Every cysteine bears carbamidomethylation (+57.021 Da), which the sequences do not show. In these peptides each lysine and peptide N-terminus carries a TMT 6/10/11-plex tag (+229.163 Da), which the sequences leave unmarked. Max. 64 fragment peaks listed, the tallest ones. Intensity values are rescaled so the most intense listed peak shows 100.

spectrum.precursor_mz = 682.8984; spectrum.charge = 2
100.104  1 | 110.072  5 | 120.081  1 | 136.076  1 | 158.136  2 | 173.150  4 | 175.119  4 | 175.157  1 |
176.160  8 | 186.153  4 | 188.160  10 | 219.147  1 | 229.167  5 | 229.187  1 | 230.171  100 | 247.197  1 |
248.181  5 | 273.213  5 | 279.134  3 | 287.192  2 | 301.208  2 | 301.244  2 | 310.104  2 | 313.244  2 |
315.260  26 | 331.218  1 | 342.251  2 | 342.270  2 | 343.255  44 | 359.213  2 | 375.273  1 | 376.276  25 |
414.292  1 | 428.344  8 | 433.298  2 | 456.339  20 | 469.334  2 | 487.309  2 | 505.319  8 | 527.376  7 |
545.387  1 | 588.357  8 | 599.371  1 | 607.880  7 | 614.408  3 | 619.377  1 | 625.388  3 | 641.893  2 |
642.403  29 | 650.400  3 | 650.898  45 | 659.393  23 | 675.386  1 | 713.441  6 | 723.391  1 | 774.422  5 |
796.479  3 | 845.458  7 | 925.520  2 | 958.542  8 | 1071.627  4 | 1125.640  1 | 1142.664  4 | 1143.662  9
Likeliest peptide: IIADAM[Oxidation]EK - 99%
Mods: oxidation on M6; Molecular formula: C54[13C]8H107N11[15N]2O18S; Calculated mass: 1363.7787 Da; Mass error: +2.6 ppm; Observed mass: 1363.782 Da; Residues whose order the peaks leave open: none
Peaks accounted for:
* 230.171 = whole tag
* 315.260 = a1
* 343.255 = b1
* 376.276 = y1
* 428.344 = a2
* 456.339 = b2
* 487.309 = y2-H2O
* 505.319 = y2
* 527.376 = b3
* 588.357 = y3-CH4SO
* 614.408 = a4
* 642.403 = b4
* 650.898 = prec-CH4SO 2+
* 659.393 = y4-CH4SO
* 713.441 = b5
* 723.391 = y4
* 774.422 = y5-CH4SO
* 796.479 = b6-CH4SO
* 845.458 = y6-CH4SO
* 925.520 = b7-CH4SO
* 958.542 = y7-CH4SO

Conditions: Digestion of the proteins employed trypsin. Fragmentation: HCD; instrument: Q Exactive HF.